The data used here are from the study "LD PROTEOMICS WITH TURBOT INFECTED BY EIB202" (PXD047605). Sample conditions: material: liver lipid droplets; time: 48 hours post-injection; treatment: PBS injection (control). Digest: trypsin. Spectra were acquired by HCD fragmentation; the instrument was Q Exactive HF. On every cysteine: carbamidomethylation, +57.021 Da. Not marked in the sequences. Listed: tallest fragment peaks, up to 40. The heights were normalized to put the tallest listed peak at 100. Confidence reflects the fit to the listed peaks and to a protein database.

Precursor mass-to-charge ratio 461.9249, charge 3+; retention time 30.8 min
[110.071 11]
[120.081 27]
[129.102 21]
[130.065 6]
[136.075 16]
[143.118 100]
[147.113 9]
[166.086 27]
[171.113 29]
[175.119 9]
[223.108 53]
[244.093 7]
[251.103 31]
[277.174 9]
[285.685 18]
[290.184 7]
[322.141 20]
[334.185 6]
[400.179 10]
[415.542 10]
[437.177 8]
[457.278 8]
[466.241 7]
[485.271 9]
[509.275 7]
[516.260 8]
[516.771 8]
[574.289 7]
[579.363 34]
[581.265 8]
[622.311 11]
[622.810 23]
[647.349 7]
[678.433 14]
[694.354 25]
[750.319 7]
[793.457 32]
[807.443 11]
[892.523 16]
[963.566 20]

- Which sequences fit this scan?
  AVSYAVDVPHVVK (99%)

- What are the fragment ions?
  imm H (110.07), y1-18 (129.10), imm Y (136.08), a2 (143.12), y1 (147.11), b2 (171.11), SY-28 internal (223.11), SY internal (251.10), y5^2+ (290.18), SYA internal (322.14), VPH internal (334.19), y5 (579.36), y6 (678.43), y7 (793.46), y8 (892.52), y9 (963.57)

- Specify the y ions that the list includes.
  y1, y5, y6, y7, y8 and y9.

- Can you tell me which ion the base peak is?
  The signal at m/z 143.118 corresponds to a2, namely the first 2 residues (AV), charge 1+, minus CO.

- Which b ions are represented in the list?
  b2.